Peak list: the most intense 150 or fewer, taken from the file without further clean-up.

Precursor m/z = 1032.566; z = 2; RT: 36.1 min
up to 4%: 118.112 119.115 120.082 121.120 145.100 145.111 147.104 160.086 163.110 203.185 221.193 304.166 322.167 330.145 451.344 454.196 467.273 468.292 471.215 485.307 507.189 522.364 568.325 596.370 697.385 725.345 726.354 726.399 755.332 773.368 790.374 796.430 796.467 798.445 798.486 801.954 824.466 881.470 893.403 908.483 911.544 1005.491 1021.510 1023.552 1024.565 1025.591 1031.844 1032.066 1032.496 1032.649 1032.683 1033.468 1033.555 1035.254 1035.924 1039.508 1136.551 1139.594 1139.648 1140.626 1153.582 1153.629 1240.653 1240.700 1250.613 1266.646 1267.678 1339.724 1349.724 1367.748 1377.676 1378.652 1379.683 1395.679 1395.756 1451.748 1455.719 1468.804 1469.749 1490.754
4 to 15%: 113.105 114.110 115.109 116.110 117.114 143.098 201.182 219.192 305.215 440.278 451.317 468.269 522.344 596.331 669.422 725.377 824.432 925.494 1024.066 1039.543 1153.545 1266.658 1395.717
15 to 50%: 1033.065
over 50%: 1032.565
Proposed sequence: [+304.2054]-YQEVTNNLEFAK[+304.2054]
Posterior probability: 99%
Modified residues: an iTRAQ 8-plex tag on the N-terminus and an iTRAQ 8-plex tag on K12; Formula: C79[13C]14H146N22[15N]2O28; Theoretical neutral mass: 2063.1149 Da; Share of listed intensity explained: 71%; Cleavages seen: 11 of 11; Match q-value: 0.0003; Protein's organism: Mus musculus
Annotated peaks:
| m/z | ion |
|---|---|
| 451.317 | y1 |
| 522.364 | y2 |
| 669.422 | y3 |
| 911.544 | y5 |
| 1025.591 | y6 |
| 1139.648 | y7 |
| 1240.700 | y8 |
| 1468.804 | y10 |
| 468.269 | b1 |
| 596.331 | b2 |
| 725.377 | b3 |
| 824.432 | b4 |
| 925.494 | b5 |
| 1039.543 | b6 |
| 1153.582 | b7 |
| 1266.658 | b8 |
| 1395.717 | b9 |
| 1451.748 | y10-NH3 |
| 726.399 | y10-NH3 2+ |
| 908.483 | b5-NH3 |
| 1021.510 | b6-H2O |
| 1136.551 | b7-NH3 |
| 1377.676 | b9-H2O |
| 1378.652 | b9-NH3 |
| 440.278 | a1 |
| 697.385 | a3 |
| 1023.552 | precursor-H2O 2+ |
| 1024.066 | precursor-NH3 2+ |
| 1032.565 | precursor 2+ |
| 305.215 | intact tag |
| 113.105 | reporter |
| 114.110 | reporter |
| 115.109 | reporter |
| 116.110 | reporter |
| 117.114 | reporter |
| 118.112 | reporter |
| 119.115 | reporter |
| 121.120 | reporter |
| 1024.565 | precursor-NH3 2+ 13C |
| 1033.065 | precursor 2+ 13C |

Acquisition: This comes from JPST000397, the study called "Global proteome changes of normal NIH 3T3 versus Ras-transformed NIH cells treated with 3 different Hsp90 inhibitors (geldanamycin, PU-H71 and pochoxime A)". The sample originates from Mus musculus. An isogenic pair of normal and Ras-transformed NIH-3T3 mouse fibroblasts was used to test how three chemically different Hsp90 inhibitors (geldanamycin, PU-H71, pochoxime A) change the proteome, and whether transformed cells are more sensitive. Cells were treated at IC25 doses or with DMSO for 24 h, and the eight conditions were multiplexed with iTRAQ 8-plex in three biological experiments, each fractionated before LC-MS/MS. The protease here was trypsin. Acquisition instrument: TripleTOF 5600.